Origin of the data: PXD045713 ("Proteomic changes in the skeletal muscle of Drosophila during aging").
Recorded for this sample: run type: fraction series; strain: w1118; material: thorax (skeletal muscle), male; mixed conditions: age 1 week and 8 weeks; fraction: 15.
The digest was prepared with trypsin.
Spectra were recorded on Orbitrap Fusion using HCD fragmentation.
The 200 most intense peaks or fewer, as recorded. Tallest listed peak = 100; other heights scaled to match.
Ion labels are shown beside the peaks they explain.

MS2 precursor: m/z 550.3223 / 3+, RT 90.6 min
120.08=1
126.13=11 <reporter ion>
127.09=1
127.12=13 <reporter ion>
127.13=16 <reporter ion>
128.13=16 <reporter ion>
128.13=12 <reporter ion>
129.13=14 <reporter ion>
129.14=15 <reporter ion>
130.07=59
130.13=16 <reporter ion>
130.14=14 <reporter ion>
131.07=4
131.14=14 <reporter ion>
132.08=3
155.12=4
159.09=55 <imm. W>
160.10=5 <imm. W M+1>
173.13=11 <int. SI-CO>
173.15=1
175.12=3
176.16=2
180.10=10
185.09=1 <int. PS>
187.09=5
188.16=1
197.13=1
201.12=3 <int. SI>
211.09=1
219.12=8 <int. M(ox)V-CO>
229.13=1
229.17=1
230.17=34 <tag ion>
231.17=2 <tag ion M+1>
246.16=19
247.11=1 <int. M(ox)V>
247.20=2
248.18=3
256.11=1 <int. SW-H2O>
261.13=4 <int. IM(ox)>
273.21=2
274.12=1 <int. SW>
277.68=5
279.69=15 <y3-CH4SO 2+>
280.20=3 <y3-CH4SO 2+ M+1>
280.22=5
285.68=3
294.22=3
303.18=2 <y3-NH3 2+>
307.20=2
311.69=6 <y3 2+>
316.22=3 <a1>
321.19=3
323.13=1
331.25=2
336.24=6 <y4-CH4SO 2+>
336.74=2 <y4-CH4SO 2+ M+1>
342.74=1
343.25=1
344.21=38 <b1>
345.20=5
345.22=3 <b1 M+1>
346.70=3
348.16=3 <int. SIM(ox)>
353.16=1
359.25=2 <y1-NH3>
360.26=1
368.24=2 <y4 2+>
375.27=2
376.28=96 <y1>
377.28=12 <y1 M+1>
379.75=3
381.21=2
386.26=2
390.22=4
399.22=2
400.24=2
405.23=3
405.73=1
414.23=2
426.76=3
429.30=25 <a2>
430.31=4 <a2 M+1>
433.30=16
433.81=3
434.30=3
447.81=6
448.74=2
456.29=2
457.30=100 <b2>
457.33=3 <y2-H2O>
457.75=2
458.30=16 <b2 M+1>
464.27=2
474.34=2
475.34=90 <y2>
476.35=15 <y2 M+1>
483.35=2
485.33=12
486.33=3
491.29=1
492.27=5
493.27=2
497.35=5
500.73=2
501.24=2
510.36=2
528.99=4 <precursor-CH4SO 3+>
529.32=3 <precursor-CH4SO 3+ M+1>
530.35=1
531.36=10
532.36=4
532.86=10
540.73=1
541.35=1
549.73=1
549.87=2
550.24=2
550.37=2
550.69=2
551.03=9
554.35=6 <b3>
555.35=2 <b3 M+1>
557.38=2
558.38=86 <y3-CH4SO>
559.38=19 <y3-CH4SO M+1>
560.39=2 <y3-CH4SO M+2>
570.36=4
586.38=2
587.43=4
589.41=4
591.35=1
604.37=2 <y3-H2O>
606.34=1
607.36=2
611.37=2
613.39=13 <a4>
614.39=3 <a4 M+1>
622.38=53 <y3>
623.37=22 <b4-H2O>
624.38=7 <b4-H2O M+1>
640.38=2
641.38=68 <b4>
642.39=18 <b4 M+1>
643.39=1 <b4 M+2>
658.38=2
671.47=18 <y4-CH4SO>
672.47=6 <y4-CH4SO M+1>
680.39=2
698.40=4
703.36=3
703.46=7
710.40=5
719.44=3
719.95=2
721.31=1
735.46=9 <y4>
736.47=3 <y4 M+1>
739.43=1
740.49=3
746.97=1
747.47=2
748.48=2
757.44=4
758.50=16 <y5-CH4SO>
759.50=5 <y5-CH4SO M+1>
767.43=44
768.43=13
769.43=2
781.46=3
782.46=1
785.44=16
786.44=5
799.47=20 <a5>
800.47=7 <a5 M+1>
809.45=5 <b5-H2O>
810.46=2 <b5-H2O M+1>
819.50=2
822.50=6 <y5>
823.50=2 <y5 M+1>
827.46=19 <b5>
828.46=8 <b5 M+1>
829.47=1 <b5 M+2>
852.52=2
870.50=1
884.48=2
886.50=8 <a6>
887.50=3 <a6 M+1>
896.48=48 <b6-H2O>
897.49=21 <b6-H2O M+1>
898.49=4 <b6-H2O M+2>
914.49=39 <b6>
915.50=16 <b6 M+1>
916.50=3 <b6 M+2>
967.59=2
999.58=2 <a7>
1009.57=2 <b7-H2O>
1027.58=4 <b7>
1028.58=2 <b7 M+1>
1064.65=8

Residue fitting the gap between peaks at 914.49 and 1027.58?
The two peaks differ by 113.09; this matches leucine or isoleucine (L/I), residue mass 113.08.

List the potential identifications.
(tmt)-NLPSWSIM(ox)VK(tmt) (confidence 99%)

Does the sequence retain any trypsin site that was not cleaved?
Zero.

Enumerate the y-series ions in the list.
y1, y2, y3, y4 and y5.

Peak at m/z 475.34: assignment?
The signal at m/z 475.34 corresponds to y2, namely the last 2 residues (VK), charge 1+.